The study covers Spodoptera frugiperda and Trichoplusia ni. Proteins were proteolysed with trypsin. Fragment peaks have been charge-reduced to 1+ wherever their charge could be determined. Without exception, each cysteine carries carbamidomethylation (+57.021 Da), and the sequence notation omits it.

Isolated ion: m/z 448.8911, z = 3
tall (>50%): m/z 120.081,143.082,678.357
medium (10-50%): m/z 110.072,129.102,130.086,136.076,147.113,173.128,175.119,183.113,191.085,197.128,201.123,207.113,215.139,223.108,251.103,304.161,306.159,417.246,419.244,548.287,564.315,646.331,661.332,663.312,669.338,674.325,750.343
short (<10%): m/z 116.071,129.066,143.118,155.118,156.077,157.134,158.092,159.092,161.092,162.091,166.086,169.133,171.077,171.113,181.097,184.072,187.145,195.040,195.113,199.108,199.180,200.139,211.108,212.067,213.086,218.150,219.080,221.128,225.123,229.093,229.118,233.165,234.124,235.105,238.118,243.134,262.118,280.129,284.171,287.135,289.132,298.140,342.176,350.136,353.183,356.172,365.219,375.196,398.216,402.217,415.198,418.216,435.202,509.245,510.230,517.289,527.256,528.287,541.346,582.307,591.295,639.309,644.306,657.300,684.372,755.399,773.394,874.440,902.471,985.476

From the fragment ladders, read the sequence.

For the precursor at m/z 448.8911 in charge state 3+, the neutral mass is 1343.651 Da.

y ladder from the C-terminus, baseline water + proton = 19.018:
y1 147.113: +128.095 = K
y2 284.171: +137.058 = H
y3 398.216: +114.045 = N
y4 527.256: +129.040 = E
y5 674.325: +147.069 = F
y6 773.394: +99.069 = V
y7 874.440: +101.046 = T
From the final y ion to the full peptide (MH+): 470.22 = a gap (residues unknown)

b-ion ladder, read starting at the N-terminus, from a single proton (1.007):
b2 229.093: +228.086 = a gap consistent with M + P, or N + N
b3 342.176: +113.083 = L/I

Between the cleavages of b 342.176 and y 874.440, by the precursor mass: 129.05 = E

What the steps support is [228.086]LETVFENHK; they leave the rest open. L is written for L/I.

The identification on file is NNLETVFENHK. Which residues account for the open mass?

NN weighs 228.086, for the gap of 228.086.
Whole peptide: calculated 1343.647 Da, measured 1343.651.

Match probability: 99%
Peak identities: {"y1+": 147.113, "y2+": 284.171, "y3+": 398.216, "y4+": 527.256, "y5+": 674.325, "y6+": 773.394, "y7+": 874.440, "b2+": 229.093, "b3+": 342.176, "y1-H2O+": 129.102, "y1-NH3+": 130.086, "y4-H2O+": 509.245, "y4-NH3+": 510.230, "y5-NH3+": 657.300, "y8-H2O+": 985.476, "b2-NH3+": 212.067, "immonium H": 110.072, "immonium F": 120.081}